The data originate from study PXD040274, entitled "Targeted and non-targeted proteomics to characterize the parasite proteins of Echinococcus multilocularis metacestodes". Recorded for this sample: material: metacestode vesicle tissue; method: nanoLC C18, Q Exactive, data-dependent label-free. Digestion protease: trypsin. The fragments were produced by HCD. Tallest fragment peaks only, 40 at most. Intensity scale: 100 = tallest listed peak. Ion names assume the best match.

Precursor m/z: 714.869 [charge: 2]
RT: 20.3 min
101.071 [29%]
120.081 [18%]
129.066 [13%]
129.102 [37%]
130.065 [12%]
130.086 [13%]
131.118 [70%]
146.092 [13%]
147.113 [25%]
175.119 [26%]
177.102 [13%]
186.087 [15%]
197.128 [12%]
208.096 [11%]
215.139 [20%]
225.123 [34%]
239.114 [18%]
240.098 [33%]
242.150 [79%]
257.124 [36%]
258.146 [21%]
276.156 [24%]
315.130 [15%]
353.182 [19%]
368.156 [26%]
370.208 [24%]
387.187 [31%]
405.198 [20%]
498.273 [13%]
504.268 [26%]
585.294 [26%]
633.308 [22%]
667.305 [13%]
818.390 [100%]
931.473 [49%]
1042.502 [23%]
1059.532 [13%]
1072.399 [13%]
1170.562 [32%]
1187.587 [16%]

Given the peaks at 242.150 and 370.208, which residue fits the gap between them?
The gap equals 128.058 and corresponds to glutamine (Q), which has a residue mass of 128.059.

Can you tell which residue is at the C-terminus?
K (lysine).

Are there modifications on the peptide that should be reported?
The answer is no.

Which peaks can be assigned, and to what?
101.071: imm Q, 129.102: y1-H2O, 130.086: y1-NH3, 147.113: y1, 186.087: int GQ, 225.123: b2-NH3, 242.150: b2, 257.124: int QQ, 258.146: y2-H2O, 276.156: y2, 315.130: int GQE, 353.182: b3-NH3, 370.208: b3, 387.187: y3-H2O, 405.198: y3, 504.268: y4, 585.294: y10-H2O++, 633.308: y5, 818.390: y7, 931.473: y8, 1042.502: y9-NH3, 1059.532: y9, 1170.562: y10-NH3, 1187.587: y10

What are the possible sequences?
LQQQIGQEVEEK (prob. 99%)

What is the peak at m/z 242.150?
For m/z 242.150, the assignment is b2: the first 2 residues (LQ), charge 1+.

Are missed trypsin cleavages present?
Count: 0.

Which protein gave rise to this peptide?
Lon protease homolog, mitochondrial (EmuJ_000324100, A0A068Y1B0), residues 398 to 409.

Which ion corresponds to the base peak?
The ion at m/z 818.390 is y7, corresponding to the last 7 residues (GQEVEEK), charge 1+.